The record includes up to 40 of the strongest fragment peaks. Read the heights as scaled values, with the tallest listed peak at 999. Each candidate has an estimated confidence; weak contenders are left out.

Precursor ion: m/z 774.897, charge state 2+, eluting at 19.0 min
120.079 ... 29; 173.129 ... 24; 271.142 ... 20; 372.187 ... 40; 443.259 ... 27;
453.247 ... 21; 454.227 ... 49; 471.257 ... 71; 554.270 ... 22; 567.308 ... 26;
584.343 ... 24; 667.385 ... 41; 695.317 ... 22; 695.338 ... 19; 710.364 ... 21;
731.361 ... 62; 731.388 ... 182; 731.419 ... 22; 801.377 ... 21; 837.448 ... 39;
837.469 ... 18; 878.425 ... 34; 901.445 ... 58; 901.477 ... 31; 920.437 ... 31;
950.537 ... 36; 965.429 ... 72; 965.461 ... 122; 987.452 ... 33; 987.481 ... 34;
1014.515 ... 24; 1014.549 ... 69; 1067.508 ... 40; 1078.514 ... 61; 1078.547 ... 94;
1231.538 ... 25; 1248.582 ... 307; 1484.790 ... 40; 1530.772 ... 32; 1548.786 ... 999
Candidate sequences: {"SLGNVLSM[Oxidation]PAM[Oxidation]LQR": "90%"}
Calculated monoisotopic mass: 1547.7800 Da
Bond coverage: 5 of 13
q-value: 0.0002
Measured neutral mass: 1547.779 Da
Identified fragments:
ion	m/z
a2	173.129
internal-GNV	271.142
b4	372.187
b5-H2O	453.247
b5-NH3	454.227
b5	471.257
b6-NH3	567.308
b6	584.343
y6	731.388
b8-NH3	801.377
y7	878.425
y8	965.461
y9-CH4SO	1014.549
y9	1078.547
precursor	1548.786

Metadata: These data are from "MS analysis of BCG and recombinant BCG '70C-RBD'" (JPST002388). The study checks expression of a recombinant fusion protein (MPB70 C-terminal region with the SARS-CoV-2 spike receptor-binding domain) in Mycobacterium bovis BCG. Culture filtrate and cell lysate of parental BCG and recombinant BCG 70C-RBD were separated by SDS-PAGE, and bands near 40 and 60 kDa were analysed by LC-MS/MS. The sample: organism: Mycobacterium bovis BCG; medium: Sauton medium; extract: SDS-PAGE gel band, in-gel trypsin digest. The enzyme used for digestion was trypsin. Instrument | TripleTOF 5600.